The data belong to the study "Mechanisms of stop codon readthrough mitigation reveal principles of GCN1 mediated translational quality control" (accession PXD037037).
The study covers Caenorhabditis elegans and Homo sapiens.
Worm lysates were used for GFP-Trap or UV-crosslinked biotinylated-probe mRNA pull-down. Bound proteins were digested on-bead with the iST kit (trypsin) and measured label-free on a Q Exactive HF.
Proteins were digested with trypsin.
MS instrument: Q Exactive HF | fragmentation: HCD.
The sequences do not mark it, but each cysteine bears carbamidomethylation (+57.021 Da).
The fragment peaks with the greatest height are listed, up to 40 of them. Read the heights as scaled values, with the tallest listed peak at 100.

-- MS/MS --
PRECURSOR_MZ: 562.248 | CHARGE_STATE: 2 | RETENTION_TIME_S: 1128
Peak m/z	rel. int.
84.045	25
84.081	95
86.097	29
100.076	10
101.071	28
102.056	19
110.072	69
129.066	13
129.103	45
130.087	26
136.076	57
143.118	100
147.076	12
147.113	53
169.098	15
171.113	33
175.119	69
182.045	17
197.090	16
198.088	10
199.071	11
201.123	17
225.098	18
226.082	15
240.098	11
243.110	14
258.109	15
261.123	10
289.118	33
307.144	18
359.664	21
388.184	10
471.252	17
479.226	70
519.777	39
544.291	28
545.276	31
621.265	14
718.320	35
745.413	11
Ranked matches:
* QNYPGQECK, very strong, 99%
PTMs: only the fixed ones
Chemical formula: C46H70N14O17S
Calculated monoisotopic mass: 1122.4764 Da
Explained intensity: 41%
Bond coverage: 5 of 8
Protein's organism: Caenorhabditis elegans
Explained peaks:
Imm-E-18: 84.045
Imm-K-17: 84.081
a1: 101.071
Imm-E: 102.056
y1-18: 129.103
y1-17: 130.087
Imm-Y: 136.076
y1: 147.113
b2-18: 225.098
b2-17: 226.082
b2: 243.110
y2: 307.144
y6^2+: 359.664
y5: 621.265
y6: 718.320